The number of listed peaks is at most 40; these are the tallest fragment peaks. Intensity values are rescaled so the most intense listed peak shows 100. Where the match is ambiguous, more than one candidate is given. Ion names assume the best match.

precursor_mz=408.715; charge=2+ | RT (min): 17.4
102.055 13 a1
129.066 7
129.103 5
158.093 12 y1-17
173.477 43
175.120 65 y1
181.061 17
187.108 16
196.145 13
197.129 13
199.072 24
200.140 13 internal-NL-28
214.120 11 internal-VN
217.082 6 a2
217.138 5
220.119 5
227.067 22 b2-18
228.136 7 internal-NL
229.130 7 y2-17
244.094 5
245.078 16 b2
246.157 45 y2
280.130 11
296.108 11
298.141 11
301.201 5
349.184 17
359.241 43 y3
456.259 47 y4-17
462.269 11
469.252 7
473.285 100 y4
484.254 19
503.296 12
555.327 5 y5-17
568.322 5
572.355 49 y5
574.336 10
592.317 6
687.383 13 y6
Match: EDVNLAR - 0.99
Modified residues: none
Elemental formula: C33H57N11O13
Calculated mass: 815.4137 Da
Taxon: Nitratidesulfovibrio vulgaris
Order not shown by the fragments: none

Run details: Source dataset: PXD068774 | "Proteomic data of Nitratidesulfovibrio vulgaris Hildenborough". Biological source: Nitratidesulfovibrio vulgaris str. Hildenborough. Sample details: strain: Hildenborough DSM 644; material: whole cell pellet; treatment: no sulfamethoxazole; dose: 0 µM; medium: hydrogen, acetate, sulfate; time: day 31, late stationary phase; extract: tryptic digest of crude extract. Proteolysis was carried out with trypsin. The mass spectrometer used was Orbitrap Fusion, with HCD as the fragmentation method.